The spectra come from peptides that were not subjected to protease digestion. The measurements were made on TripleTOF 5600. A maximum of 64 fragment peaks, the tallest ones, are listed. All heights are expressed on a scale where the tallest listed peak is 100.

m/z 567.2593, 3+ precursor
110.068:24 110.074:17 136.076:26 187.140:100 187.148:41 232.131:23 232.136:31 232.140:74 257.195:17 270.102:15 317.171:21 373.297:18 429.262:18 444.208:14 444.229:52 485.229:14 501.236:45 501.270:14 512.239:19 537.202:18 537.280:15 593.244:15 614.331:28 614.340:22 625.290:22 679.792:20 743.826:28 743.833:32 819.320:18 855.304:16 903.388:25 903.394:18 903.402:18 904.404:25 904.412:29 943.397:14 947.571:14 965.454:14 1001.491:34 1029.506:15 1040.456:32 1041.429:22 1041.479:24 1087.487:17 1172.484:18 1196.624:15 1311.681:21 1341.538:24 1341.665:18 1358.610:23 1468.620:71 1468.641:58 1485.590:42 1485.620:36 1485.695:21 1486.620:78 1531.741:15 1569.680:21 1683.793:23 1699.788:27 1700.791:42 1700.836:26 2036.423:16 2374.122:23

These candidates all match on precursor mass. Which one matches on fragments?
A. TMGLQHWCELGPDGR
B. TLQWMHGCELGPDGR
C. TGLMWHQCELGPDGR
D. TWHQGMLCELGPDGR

B.

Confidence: 99%
Fragment assignments: 232.140 (y2 +GR) | 444.229 (y4 +PD) | 501.236 (y5 +G) | 614.331 (y6 +L) | 903.402 (y9 +GCE) | 1040.456 (y10 +H) | 1485.620 (y13 +QWM) | 1468.641 (b13) | 1468.620 (y13-NH3) | 512.239 (b4-NH3) | 187.148 (a2) | 1699.788 (precursor) | 110.074 (immonium H) | 1700.791 (precursor isotope)